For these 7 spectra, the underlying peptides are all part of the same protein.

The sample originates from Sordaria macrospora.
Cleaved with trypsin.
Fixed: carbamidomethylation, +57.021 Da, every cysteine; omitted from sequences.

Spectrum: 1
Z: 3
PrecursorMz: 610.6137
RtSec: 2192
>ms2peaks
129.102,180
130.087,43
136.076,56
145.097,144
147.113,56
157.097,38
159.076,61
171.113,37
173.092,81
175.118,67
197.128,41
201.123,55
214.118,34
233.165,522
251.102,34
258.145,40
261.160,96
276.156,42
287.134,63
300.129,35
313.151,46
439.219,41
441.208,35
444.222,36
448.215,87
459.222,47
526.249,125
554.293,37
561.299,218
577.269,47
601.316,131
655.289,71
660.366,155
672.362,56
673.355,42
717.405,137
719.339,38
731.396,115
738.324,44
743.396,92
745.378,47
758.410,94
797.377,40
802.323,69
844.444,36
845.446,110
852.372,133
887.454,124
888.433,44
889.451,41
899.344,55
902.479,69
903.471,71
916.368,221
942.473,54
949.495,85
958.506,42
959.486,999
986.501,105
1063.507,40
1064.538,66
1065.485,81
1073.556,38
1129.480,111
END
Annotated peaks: y1+ at 147.113 | y2+ at 276.156 | y3+ at 439.219 | y4+ at 526.249 | y5+ at 655.289 | y6+ at 802.323 | y7+ at 916.368 | y10+ at 1129.480 | b2+ at 173.092 | b5+ at 459.222 | y1-H2O+ at 129.102 | y1-NH3+ at 130.087 | y2-H2O+ at 258.145 | y6-CH4SO+ at 738.324 | y7-CH4SO+ at 852.372 | y7-NH3+ at 899.344 | y10-CH4SO+ at 1065.485 | b4-H2O+ at 313.151 | b5-H2O+ at 441.208 | b6-H2O+ at 554.293 | b9-H2O+ at 797.377 | a2+ at 145.097 | int GGV at 214.118 | int SAQ at 287.134 | immonium Y at 136.076
Match: TASAQLEGGVNM(ox)ESYEK (0.99)
Probably co-isolated: FIGGNAVISGER, 2+, precursor 610.32. Ions: y1+ at 175.118 | b2+ at 261.160 | y4+ at 448.215 | y5+ at 561.299 | y6+ at 660.366 | y8+ at 845.446 | y10+ at 959.486

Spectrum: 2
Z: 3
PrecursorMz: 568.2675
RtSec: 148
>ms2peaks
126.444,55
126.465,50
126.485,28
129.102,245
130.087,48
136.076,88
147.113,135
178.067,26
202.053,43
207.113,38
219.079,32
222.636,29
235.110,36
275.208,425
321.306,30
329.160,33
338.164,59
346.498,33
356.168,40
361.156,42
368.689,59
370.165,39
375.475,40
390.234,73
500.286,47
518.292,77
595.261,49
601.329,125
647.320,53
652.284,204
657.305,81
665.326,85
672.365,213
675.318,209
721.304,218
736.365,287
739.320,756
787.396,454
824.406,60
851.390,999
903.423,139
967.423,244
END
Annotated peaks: y1+ at 147.113 | y2+ at 275.208 | y3+ at 390.234 | y4+ at 518.292 | y5+ at 665.326 | y6+ at 736.365 | y6++ at 368.689 | y7+ at 851.390 | b2+ at 235.110 | b5+ at 595.261 | b6+ at 652.284 | b7+ at 739.320 | b7++ at 370.165 | b9+ at 967.423 | y1-H2O+ at 129.102 | y1-NH3+ at 130.087 | y4-H2O+ at 500.286 | y5-CH4SO+ at 601.329 | y5-H2O+ at 647.320 | y6-CH4SO+ at 672.365 | y7-CH4SO+ at 787.396 | b7-CH4SO+ at 675.318 | b7-H2O+ at 721.304 | b7-H2O++ at 361.156 | a2+ at 207.113 | int AM(ox) at 219.079 | immonium Y at 136.076
Match: AYRGM(ox)GSIDAM(ox)QDKK (0.99)

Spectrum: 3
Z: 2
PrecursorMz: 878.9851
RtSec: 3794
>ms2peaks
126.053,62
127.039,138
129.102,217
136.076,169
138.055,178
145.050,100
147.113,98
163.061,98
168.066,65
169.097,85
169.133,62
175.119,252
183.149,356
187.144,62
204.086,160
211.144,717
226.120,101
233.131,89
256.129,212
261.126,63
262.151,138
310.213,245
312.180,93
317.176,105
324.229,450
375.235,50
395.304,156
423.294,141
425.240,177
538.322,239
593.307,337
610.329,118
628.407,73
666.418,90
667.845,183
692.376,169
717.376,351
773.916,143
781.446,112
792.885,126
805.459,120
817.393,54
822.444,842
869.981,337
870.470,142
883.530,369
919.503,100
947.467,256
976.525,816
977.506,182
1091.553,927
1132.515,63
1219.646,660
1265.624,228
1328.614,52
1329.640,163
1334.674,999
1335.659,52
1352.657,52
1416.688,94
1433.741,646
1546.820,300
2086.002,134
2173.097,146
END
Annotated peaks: y1+ at 175.119 | y2+ at 262.151 | y3+ at 375.235 | y5+ at 593.307 | y6+ at 692.376 | y7+ at 805.459 | y8+ at 919.503 | y9+ at 976.525 | y10+ at 1091.553 | y11+ at 1219.646 | y11++ at 610.329 | y12+ at 1334.674 | y12++ at 667.845 | y13+ at 1433.741 | y13++ at 717.376 | y14+ at 1546.820 | y14++ at 773.916 | y15++ at 822.444 | b2+ at 211.144 | b3+ at 324.229 | b4+ at 423.294 | b5+ at 538.322 | b6+ at 666.418 | b7+ at 781.446 | a2+ at 183.149 | a4+ at 395.304 | prec-H2O++ at 869.981 | prec-NH3++ at 870.470 | int PIV at 310.213 | int PIVD at 425.240
Match: LPIVDKDGNLVSMISR (0.99)

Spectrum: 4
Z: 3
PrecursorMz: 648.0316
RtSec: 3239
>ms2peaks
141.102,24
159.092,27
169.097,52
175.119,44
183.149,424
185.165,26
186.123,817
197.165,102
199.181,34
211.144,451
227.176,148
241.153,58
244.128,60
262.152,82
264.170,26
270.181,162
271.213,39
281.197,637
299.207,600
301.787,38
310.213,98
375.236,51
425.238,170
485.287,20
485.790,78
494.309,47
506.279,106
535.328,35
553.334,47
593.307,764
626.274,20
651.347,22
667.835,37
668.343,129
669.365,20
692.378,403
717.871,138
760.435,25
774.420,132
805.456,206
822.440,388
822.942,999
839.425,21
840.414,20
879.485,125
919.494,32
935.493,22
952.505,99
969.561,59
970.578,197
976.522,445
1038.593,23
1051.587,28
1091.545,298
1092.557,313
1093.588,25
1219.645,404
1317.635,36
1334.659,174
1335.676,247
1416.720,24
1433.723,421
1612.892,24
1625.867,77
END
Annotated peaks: y1+ at 175.119 | y2+ at 262.152 | y3+ at 375.236 | y4+ at 506.279 | y5+ at 593.307 | y6+ at 692.378 | y7+ at 805.456 | y8+ at 919.494 | y9+ at 976.522 | y10+ at 1091.545 | y11+ at 1219.645 | y12+ at 1334.659 | y12++ at 667.835 | y13+ at 1433.723 | y15++ at 822.440 | b2+ at 186.123 | b3+ at 299.207 | y12-NH3+ at 1317.635 | y13-NH3+ at 1416.720 | y15-H2O+ at 1625.867 | b2-NH3+ at 169.097 | b3-H2O+ at 281.197 | b3-H2O++ at 141.102 | a3+ at 271.213 | int LP-CO at 183.149 | int LP at 211.144 | int DK at 244.128 | int PIV at 310.213 | int PIVD at 425.238 | int PIVDK at 553.334 | y10+ iso1 at 1092.557
Match: GKLPIVDKDGNLVSMISR (0.99)

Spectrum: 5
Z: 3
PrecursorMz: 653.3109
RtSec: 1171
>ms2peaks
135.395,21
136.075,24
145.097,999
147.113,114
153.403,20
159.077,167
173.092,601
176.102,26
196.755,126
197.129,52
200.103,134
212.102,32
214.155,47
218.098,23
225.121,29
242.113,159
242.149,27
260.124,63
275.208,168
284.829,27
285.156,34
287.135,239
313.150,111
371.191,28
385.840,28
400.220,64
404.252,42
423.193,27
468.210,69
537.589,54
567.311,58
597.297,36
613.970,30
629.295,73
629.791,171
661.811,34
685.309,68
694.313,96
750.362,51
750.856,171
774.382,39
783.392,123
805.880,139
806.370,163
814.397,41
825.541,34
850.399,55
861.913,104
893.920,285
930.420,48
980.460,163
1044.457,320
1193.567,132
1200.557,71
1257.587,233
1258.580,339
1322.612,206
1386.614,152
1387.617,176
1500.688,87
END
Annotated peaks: y1+ at 147.113 | y2+ at 275.208 | y3+ at 404.252 | y4+ at 567.311 | y6+ at 783.392 | y7+ at 930.420 | y8+ at 1044.457 | y10+ at 1200.557 | y11+ at 1257.587 | y11++ at 629.295 | y12+ at 1386.614 | y13++ at 750.362 | y14++ at 814.397 | b2+ at 173.092 | b3+ at 260.124 | y11-CH4SO++ at 597.297 | y12-NH3++ at 685.309 | y14-NH3++ at 805.880 | b3-H2O+ at 242.113 | b4-H2O+ at 313.150 | a2+ at 145.097 | int AS at 159.077 | int AQ at 200.103 | int QL-CO at 214.155 | int QL at 242.149 | int SAQ at 287.135 | int QLE at 371.191 | int SAQL at 400.220 | immonium Y at 136.075 | y11+ iso1 at 1258.580 | y12+ iso1 at 1387.617
Match: TASAQLEGGVNM(ox)ESYEKK (0.99)

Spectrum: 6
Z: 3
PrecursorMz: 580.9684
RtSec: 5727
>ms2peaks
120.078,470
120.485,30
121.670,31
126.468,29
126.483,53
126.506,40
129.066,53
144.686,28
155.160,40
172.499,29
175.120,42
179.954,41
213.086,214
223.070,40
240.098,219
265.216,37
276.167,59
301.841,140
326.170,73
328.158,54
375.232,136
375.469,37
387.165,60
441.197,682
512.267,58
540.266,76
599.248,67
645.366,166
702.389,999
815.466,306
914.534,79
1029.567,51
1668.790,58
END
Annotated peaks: y1+ at 175.120 | y2+ at 276.167 | y3+ at 375.232 | y6+ at 645.366 | y7+ at 702.389 | y8+ at 815.466 | y9+ at 914.534 | y10+ at 1029.567 | b2+ at 240.098 | b3+ at 387.165 | b5+ at 599.248 | b2-NH3+ at 223.070 | int PD at 213.086 | int PDL at 326.170 | int GGNV at 328.158 | int PDLD at 441.197 | int PDLDV at 540.266 | immonium F at 120.078
Match: (pyro)-QQFPDLDVIGGNVVTR (0.99)

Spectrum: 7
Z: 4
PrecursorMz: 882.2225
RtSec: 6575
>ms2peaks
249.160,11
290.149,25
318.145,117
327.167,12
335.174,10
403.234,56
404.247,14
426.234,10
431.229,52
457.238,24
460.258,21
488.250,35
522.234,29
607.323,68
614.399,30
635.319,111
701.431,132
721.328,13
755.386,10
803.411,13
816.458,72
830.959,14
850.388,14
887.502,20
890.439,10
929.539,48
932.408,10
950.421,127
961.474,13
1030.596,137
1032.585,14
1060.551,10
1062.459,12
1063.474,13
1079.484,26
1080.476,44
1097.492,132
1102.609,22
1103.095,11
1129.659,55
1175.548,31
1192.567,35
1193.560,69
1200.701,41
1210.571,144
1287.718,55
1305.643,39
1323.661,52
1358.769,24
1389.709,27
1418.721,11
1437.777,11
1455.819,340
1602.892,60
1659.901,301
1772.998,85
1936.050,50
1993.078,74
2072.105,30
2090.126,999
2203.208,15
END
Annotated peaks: y5+ at 614.399 | y6+ at 701.431 | y7+ at 816.458 | y8+ at 929.539 | y9+ at 1030.596 | y10+ at 1129.659 | y11+ at 1200.701 | y12+ at 1287.718 | y13+ at 1358.769 | y14+ at 1455.819 | y15+ at 1602.892 | y16+ at 1659.901 | y17+ at 1772.998 | y18+ at 1936.050 | y19+ at 1993.078 | y20+ at 2090.126 | y21+ at 2203.208 | b5+ at 457.238 | b9+ at 950.421 | b10+ at 1097.492 | b11+ at 1210.571 | b12+ at 1323.661 | y20-H2O+ at 2072.105 | b9-H2O+ at 932.408 | b10-H2O+ at 1079.484 | b10-NH3+ at 1080.476 | b11-H2O+ at 1192.567 | b11-NH3+ at 1193.560 | b12-H2O+ at 1305.643 | b13-H2O+ at 1418.721 | int PGY at 318.145 | int PASA at 327.167 | int PASAV at 426.234 | int LPGY at 431.229 | int PGYIG at 488.250 | int PGYIGF at 635.319
Match: TQGGLTYNDFLLLPGYIGFPASAVTLDSPITKR (0.99)

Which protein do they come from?
Inosine-5'-monophosphate dehydrogenase (SMACR_02848, A0A8S8ZTT4).

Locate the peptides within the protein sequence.
TQGGLTYNDFLLLPGYIGFPASAVTLDSPITKR (38-70), GKLPIVDKDGNLVSMISR (215-232), LPIVDKDGNLVSMISR (217-232), QQFPDLDVIGGNVVTR (301-316), AYRGMGSIDAMQDKK (420-434), TASAQLEGGVNMESYEK (516-532), TASAQLEGGVNMESYEKK (516-533).

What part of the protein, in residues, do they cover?
Residue count: 100 covered of 536 total (19%).